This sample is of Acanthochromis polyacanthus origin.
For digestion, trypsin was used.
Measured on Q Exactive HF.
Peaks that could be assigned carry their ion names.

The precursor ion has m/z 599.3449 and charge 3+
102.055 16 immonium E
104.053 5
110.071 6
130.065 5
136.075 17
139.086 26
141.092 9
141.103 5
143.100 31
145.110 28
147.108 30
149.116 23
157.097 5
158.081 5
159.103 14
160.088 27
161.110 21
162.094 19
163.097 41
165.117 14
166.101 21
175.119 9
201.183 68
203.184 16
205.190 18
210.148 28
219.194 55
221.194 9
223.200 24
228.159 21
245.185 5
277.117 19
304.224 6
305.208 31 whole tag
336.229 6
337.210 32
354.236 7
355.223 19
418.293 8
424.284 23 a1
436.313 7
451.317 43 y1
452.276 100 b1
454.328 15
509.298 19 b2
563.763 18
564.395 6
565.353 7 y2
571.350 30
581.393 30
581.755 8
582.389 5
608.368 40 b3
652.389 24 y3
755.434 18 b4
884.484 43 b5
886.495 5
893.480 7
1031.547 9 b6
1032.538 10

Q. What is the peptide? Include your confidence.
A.
1) (+304.21)-FGVFEFLSNK(+304.21) [confident]

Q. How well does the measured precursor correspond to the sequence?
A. Theory gives m/z 599.3449; the error is then -0.1 ppm.

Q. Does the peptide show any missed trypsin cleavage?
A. There are none.

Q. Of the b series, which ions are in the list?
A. b1, b2, b3, b4, b5 and b6.